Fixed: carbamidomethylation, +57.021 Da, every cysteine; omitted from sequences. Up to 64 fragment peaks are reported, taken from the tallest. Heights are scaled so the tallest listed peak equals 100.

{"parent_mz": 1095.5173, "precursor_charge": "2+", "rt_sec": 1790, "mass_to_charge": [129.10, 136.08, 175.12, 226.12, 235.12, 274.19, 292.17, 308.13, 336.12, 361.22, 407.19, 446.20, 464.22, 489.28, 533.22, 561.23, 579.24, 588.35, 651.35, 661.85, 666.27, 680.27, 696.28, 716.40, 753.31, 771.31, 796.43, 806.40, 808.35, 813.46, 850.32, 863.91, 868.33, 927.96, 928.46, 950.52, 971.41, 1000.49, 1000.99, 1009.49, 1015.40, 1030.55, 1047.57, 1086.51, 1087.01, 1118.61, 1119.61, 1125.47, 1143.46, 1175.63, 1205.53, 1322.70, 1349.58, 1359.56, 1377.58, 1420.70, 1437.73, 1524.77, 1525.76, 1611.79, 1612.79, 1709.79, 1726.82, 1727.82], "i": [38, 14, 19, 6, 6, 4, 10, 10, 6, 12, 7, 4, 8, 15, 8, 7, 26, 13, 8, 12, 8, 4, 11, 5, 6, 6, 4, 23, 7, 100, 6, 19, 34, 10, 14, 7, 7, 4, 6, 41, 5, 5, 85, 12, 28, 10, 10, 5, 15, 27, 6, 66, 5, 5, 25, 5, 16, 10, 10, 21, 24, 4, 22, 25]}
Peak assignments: y7 at 813.46; y9 at 1047.57; y12 at 1322.70; y18^2 at 1009.49; b8 at 868.33; precursor-NH3^2 at 1087.01; y11 at 1175.63; b5 at 579.24; b13 at 1377.58; y16+i at 1727.82; y15+i at 1612.79; y15^2 at 806.40; y16 at 1726.82; y15 at 1611.79; y16^2 at 863.91; y1 at 175.12; y13 at 1437.73; y4 at 489.28; b11 at 1143.46; y17^2+i at 928.46; imm. Y at 136.08; y5 at 588.35; y3 at 361.22; y12^2 at 661.85; precursor-H2O^2 at 1086.51; y10+i at 1119.61; internal-YK at 292.17; y17^2 at 927.96; y14 at 1524.77; y10 at 1118.61; a3 at 308.13; b4 at 464.22; b6 at 666.27; b5-H2O at 561.23; internal-DYK at 407.19; y8 at 950.52; b8-H2O at 850.32; b7 at 753.31; b3 at 336.12; y18-H2O^2+i at 1000.99; internal-PH at 235.12; internal-PQ at 226.12; y6 at 716.40; b9 at 1015.40; a13 at 1349.58; b13-H2O at 1359.56; y13-NH3 at 1420.70; y9-NH3 at 1030.55; y16-NH3 at 1709.79; y18-H2O^2 at 1000.49; y7-NH3 at 796.43; y2 at 274.19; b4-H2O at 446.20
Shortlist:
#1 GDYKDSSDFGAPHPQVQSVR (prob. 99%)
Molecular formula: C94H140N28O33
Calculated mass: 2189.0138 Da
Precursor mass error: +2.9 ppm
Cleavages seen: 18 of 19

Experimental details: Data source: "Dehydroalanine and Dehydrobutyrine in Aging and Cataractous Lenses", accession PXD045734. Biological source: Homo sapiens. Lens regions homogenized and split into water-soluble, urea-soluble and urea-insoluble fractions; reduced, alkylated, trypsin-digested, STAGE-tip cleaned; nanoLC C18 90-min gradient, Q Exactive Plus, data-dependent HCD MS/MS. Experimental condition: material: lens fiber cells; extract: urea-insoluble fraction; lens region: inner nucleus. Proteins were proteolysed with trypsin. Tandem mass spectra were obtained by HCD.